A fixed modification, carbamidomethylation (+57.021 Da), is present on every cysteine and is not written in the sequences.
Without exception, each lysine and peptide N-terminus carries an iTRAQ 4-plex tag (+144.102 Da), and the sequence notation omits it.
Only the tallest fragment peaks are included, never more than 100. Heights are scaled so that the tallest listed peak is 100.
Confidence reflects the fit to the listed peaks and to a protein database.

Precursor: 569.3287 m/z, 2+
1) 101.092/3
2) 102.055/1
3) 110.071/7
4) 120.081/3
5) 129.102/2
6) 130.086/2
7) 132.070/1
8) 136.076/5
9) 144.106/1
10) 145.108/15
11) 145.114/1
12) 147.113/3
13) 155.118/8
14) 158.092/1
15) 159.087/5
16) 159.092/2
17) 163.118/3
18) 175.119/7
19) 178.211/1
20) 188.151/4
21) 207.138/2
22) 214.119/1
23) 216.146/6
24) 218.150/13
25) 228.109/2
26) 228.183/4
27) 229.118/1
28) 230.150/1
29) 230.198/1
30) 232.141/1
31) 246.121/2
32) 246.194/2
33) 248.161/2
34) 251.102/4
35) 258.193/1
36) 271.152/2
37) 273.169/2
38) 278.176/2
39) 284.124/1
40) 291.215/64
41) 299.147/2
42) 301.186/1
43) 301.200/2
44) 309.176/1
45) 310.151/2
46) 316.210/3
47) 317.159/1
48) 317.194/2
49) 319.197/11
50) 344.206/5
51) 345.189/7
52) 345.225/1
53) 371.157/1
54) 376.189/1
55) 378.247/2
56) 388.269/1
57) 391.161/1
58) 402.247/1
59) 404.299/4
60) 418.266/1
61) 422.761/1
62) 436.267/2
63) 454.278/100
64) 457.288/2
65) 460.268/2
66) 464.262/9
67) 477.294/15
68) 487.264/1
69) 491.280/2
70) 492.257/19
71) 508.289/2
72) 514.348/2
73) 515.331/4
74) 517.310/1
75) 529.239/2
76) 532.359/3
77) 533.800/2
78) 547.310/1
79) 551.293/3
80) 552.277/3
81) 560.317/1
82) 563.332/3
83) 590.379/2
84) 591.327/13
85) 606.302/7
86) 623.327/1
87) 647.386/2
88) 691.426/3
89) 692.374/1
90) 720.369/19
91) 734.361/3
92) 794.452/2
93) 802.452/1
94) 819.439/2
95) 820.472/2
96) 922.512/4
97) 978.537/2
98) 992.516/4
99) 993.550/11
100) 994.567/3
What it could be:
- AGAFDQLK: probable, 85%
- AQFDQLK: outside chance, 15%
More than one peptide fits the precursor and some of the fragments.
Modified residues: only the fixed ones; Molecular formula: C46[13C]6H84N12[15N]2O14; Precursor mass error: -0.4 ppm; Cleavages seen: 7 of 7; Measured neutral mass: 1136.643 Da; Order not fixed by the main ion series: none
Annotated peaks, assuming the first: immonium F 120.081; tag ion 145.108; a1 188.151; b1 216.146; b2 273.169; y1 291.215; a3 316.210; b3 344.206; int FDQ 391.161; y2 404.299; b4 491.280; y3-H2O 514.348; y3-NH3 515.331; y3 532.359; b5 606.302; y4 647.386; b6 734.361; y5 794.452; y7 922.512

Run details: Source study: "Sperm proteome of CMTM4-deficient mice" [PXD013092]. The sample was obtained from Mus musculus. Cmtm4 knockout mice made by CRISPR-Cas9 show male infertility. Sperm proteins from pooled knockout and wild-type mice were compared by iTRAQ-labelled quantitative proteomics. Sample conditions: material: sperm; itraq mix: Cmtm4 knockout and wild type. Digestion protease: trypsin. Analysis was carried out on Q Exactive.